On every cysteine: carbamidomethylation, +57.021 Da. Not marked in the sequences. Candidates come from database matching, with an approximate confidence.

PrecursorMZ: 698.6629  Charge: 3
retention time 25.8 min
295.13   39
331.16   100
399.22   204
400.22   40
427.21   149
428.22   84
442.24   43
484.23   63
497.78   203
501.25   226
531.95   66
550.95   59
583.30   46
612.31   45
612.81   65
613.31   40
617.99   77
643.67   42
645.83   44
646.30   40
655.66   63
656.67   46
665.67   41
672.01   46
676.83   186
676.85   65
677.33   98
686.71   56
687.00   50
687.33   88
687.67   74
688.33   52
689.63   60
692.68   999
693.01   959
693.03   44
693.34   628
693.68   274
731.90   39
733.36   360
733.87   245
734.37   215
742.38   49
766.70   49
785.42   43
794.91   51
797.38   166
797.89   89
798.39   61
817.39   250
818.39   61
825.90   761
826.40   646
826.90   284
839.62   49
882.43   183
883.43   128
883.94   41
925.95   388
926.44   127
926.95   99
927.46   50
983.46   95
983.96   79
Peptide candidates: {"QDSIGQLENDLRNTKSEM[+15.9949]": 0.99}
Modified residues: oxidation on M18; Explained intensity: 36%; Protein's organism: Homo sapiens; Observed mass: 2092.967 Da; Termini: one end was not made by the enzyme
Peak annotations: 692.68 (prec-H2O 3+), 825.90 (y14 2+), 925.95 (y16 2+), 733.36 (y12 2+), 501.25 (b5), 497.78 (y8 2+), 882.43 (y15 2+), 797.38 (y13 2+), 427.21 (b4-NH3), 331.16 (b3), 983.46 (y17 2+), 295.13 (y2)

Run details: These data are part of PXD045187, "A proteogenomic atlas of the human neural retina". Sample from Homo sapiens. Sample conditions: material: neural retina; clinical group: healthy (no visual impairment). Digestion enzyme: chymotrypsin. The instrument used was timsTOF Pro 2. Fragments were measured at unit resolution, so match them within 0.5 m/z.